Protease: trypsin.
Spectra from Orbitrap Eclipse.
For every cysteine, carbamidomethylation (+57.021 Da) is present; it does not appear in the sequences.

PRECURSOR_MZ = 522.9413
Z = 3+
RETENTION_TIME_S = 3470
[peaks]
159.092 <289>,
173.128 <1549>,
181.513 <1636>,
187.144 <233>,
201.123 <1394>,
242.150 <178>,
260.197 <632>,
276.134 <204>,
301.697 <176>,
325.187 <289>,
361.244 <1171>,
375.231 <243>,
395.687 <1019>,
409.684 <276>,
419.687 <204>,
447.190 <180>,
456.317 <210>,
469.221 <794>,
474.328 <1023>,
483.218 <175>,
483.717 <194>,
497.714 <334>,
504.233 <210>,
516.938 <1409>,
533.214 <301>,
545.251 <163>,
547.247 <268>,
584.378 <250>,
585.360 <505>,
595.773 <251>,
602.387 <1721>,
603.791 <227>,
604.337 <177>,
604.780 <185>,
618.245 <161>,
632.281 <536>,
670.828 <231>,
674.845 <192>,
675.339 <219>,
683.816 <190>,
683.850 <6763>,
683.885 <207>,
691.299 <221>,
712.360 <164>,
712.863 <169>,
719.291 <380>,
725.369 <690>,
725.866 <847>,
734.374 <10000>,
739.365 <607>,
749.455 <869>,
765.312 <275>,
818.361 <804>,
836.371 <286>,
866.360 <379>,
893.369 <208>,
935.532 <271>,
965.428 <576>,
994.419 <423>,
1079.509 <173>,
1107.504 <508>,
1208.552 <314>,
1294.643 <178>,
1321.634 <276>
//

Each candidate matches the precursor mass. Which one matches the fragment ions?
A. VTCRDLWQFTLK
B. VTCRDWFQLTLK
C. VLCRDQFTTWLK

Option B, VTCRDWFQLTLK. The number of matched b and y ions is 8 for A, 18 for B and 2 for C.

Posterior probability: 99%
Explained peaks: 159.092 imm. W; 173.128 a(2)+; 201.123 b(2)+; 242.150 int QL; 260.197 y(2)+; 276.134 int FQ; 301.697 y(5)++; 361.244 y(3)+; 375.231 y(6)++; 409.684 b(6)++; 456.317 y(4)-H2O+; 474.328 y(4)+; 483.218 b(7)++; 483.717 b(7)++ isotope; 516.938 prec-H2O+++; 533.214 int TCRD; 547.247 b(8)++; 584.378 y(5)-H2O+; 585.360 y(5)-NH3+; 602.387 y(5)+; 603.791 b(9)++; 618.245 int CRDW; 632.281 b(5)+; 674.845 y(10)-H2O++; 675.339 y(10)-NH3++; 683.850 y(10)++; 725.369 y(11)-H2O++; 725.866 y(11)-NH3++; 734.374 y(11)++; 749.455 y(6)+; 818.361 b(6)+; 935.532 y(7)+; 965.428 b(7)+